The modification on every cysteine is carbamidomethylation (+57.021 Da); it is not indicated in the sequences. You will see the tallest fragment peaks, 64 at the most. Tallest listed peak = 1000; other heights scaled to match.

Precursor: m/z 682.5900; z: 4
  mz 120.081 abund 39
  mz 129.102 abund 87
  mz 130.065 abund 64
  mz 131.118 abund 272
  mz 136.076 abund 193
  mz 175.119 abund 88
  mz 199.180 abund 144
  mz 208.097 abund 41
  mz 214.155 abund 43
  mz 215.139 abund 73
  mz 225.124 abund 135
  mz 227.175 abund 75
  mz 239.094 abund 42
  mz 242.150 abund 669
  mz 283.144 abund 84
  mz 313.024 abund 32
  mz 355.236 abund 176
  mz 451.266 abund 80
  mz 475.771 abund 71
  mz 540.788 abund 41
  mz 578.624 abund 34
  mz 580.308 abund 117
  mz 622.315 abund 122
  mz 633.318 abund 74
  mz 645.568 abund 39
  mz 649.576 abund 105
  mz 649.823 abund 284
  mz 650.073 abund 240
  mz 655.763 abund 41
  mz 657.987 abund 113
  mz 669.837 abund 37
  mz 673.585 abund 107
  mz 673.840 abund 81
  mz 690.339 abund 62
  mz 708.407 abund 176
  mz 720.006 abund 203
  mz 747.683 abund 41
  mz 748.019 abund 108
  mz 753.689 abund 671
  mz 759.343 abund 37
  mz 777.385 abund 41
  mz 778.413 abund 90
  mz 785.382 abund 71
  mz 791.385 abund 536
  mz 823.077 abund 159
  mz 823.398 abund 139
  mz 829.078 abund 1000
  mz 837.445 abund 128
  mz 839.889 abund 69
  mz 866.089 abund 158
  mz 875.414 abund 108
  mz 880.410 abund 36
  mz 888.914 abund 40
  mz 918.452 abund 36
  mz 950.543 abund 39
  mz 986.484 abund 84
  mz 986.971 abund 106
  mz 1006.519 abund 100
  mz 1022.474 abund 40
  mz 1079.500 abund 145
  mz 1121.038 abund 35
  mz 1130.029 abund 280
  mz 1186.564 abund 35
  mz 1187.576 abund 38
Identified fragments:
y1 +R	175.12
y3 +LY	451.27
y4 +E	580.31
y5 +K	708.41
y6 +E	837.45
y7 +L	950.54
y7^2	475.77
y13^2	839.89
y15^2 +HR	986.48
y15^3	657.99
y17^2 +GE	1079.50
y17^3	720.01
y18^2 +T	1130.03
y18^3	753.69
y19^2 +L	1186.56
y19^3	791.39
y20^3 +L	829.08
b2 +LQ	242.15
b3 +L	355.24
b15^2	888.91
y18-H2O^2	1121.04
b2-NH3	225.12
b15-NH3^2	880.41
a2	214.16
internal-LL-CO	199.18
internal-LT	215.14
internal-LL	227.18
imm Y	136.08
Candidate sequences: {"LQLLTGEHRPEDEEELEKELYR at M+1": 0.90}
PTMs: none
Formula: C118H188N32O42
Share of listed intensity explained: 63%
Backbone bonds with an ion: 12 of 21
Source protein: Metaxin-1 (MTX1, Q13505)
Protein's organism: Homo sapiens
Observed mass: 2726.331 Da (M+1 peak)

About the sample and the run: organism=Homo sapiens. The digesting enzyme was trypsin. Fragmentation by HCD.